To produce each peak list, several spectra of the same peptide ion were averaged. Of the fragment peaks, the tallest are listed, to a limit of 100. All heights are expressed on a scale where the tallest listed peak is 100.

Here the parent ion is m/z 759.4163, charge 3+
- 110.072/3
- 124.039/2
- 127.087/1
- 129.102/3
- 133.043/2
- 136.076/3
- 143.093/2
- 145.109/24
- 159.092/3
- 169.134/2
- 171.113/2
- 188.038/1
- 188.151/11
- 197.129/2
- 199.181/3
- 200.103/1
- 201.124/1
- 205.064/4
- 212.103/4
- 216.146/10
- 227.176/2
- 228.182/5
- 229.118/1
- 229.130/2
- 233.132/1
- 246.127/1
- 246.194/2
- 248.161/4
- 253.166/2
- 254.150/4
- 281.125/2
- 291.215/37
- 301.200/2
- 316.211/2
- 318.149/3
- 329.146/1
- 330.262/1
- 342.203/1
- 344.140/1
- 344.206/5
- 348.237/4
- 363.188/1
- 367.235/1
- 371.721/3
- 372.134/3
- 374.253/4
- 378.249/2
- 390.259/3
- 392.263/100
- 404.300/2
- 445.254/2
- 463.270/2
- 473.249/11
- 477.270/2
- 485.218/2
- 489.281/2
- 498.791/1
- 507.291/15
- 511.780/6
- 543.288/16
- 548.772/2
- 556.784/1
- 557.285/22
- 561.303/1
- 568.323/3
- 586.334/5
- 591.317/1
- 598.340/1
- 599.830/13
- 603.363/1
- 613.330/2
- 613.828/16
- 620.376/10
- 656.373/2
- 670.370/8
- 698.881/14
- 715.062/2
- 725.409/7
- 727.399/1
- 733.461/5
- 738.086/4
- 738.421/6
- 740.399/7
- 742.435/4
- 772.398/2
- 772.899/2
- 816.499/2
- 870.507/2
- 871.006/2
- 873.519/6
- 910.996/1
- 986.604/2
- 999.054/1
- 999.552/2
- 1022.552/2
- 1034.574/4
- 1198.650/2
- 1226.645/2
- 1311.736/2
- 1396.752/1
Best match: (+144.10)-AQELRPNC(+57.02)LLGM(+15.99)LLDTK(+144.10)
Confidence: very high
Modifications: an iTRAQ 4-plex tag on the N-terminus, carbamidomethylation on C8, oxidation on M12 and an iTRAQ 4-plex tag on K17; Molecular formula: C92[13C]6H170N26[15N]2O29S2; Calculated monoisotopic mass: 2275.2272 Da; Matched intensity: 75%
Peak identities: 133.043 is immonium C(cam), 145.109 is intact tag, 171.113 is internal-LG, 188.151 is a1, 199.181 is internal-LL-28, 201.124 is internal-LD-28, 205.064 is internal-GM(+15.99), 212.103 is internal-PN, 216.146 is b1, 227.176 is internal-LL, 229.118 is internal-LD, 254.150 is y3^2+, 291.215 is y1, 316.211 is a2, 318.149 is internal-LGM(+15.99), 342.203 is internal-LLD, 344.206 is b2, 367.235 is y5^2+, 371.721 is b5^2+, 372.134 is internal-PNC(+57.02), 374.253 is y2-18, 392.263 is y2, 445.254 is a3, 473.249 is b3, 477.270 is b7^2+, 485.218 is internal-PNC(+57.02)L, 489.281 is y3-18, 507.291 is y3, 548.772 is b8-17^2+, 557.285 is b8^2+, 568.323 is b4-18, 586.334 is b4, 613.828 is b9^2+, 620.376 is y4, 670.370 is b10^2+, 698.881 is b11^2+, 725.409 is b5-17, 733.461 is y5, 738.086 is p-64^3+, 738.421 is p-64^3+ isotope, 742.435 is b5, 772.398 is b12^2+, 772.899 is b12^2+ isotope, 816.499 is y6-64, 873.519 is y7-64, 986.604 is y8-64, 1198.650 is a9, 1226.645 is b9, 1396.752 is b11

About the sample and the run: The biological source of the sample is Plasmodium falciparum. The peptide ions were fragmented by HCD.